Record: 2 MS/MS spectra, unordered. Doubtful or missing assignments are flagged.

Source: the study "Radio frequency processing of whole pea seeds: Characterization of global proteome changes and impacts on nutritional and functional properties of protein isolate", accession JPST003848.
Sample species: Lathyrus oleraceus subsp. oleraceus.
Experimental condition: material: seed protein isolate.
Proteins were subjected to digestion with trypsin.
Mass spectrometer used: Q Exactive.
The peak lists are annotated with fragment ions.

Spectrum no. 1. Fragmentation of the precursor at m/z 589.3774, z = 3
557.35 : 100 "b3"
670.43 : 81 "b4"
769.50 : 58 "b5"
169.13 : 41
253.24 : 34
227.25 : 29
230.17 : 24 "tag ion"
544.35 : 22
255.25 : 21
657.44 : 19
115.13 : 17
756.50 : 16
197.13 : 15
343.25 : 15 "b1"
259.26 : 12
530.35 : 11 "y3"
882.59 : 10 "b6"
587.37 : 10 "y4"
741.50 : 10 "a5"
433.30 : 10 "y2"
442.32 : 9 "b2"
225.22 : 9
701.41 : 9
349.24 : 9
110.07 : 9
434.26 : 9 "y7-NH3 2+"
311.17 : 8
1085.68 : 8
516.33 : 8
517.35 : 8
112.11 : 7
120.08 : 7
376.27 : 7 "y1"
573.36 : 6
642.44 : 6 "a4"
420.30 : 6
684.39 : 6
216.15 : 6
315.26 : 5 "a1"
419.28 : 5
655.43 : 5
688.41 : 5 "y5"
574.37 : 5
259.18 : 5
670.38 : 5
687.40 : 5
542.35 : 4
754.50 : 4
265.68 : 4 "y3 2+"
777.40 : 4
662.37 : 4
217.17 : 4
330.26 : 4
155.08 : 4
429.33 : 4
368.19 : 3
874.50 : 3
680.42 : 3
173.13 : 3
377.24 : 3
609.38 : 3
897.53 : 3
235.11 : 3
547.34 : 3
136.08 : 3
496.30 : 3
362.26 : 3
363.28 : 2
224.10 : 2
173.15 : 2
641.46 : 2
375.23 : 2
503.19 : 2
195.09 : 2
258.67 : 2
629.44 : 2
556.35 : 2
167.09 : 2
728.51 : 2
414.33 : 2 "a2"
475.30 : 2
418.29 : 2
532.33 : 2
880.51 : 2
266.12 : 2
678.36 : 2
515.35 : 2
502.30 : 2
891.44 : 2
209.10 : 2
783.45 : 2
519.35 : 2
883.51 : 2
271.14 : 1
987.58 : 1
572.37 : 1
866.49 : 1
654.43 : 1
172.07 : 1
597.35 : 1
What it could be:
1. [TMT6plex]-LVDLVIPVTGPGK[TMT6plex] (likely)

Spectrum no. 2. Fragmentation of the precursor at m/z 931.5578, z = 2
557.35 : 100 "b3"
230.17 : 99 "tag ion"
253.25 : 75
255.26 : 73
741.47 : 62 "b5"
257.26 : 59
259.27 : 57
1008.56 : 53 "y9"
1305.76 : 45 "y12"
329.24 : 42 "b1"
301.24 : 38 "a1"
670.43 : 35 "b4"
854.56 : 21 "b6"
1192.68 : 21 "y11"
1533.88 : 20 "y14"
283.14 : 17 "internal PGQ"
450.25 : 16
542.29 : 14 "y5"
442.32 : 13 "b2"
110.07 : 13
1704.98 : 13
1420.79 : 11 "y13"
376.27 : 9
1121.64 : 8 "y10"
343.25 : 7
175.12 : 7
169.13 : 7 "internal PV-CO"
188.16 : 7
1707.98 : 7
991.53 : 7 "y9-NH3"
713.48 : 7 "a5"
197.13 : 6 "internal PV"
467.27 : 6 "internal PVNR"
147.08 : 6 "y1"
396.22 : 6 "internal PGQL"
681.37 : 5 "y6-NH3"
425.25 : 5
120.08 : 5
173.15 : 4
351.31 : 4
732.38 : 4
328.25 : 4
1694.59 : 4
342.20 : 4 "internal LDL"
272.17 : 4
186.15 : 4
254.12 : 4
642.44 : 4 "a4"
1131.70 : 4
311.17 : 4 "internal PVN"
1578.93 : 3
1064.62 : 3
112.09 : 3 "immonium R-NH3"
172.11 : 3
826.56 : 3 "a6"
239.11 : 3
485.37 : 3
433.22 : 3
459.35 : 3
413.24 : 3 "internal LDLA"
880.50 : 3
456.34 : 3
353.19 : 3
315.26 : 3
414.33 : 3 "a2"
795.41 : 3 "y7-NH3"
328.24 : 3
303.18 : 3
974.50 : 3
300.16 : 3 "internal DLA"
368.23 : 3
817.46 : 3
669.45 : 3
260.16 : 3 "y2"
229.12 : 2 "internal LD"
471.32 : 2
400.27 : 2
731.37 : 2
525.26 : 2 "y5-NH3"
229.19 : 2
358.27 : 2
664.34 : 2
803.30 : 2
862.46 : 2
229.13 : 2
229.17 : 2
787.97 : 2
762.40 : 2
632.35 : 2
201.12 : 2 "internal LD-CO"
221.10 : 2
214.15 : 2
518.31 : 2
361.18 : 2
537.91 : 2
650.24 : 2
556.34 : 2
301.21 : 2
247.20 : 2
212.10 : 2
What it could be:
1. [TMT6plex]-VLDLAIPVNRPGQLQ (possible)
2. [TMT6plex]-VLDLAIPVNRPGQIQ (possible)